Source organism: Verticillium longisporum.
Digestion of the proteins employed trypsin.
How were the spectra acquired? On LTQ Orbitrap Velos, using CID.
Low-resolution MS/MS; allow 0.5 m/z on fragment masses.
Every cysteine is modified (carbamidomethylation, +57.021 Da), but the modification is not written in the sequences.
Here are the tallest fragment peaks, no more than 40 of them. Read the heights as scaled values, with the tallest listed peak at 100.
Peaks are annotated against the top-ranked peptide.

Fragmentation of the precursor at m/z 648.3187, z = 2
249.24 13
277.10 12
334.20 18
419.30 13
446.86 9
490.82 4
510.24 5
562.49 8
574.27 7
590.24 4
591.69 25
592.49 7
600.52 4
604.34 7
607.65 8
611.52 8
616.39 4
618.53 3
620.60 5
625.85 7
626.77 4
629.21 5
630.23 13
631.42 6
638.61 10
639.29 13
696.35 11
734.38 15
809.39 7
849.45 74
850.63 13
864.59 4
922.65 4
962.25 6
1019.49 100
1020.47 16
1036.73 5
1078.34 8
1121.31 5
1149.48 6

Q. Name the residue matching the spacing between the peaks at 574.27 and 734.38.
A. The gap comes to 160.11. The residue that fits is cysteine (C) with carbamidomethylation, residue mass 160.03.

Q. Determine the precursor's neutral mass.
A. (m/z − 1.00728) × 2 = 1294.623 Da.

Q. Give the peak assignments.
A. y5+ = 574.27, y6+ = 734.38, y7+ = 849.45, y9+ = 1019.49, y9++ = 510.24, y10++ = 591.69, b2+ = 277.10, b3+ = 334.20, b5+ = 562.49, b9+ = 1078.34, b10+ = 1149.48, a2+ = 249.24, a4+ = 419.30, precursor-H2O++ = 639.29, y7+ isotope = 850.63, y9+ isotope = 1020.47

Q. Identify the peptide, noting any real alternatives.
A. IYGIDCEQVAK
Chance of being right: 0.99
Next best: -

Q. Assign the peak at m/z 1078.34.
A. Ion: b9+. m/z: 1078.34. Corresponds to the first 9 residues (IYGIDCEQV), charge 1+.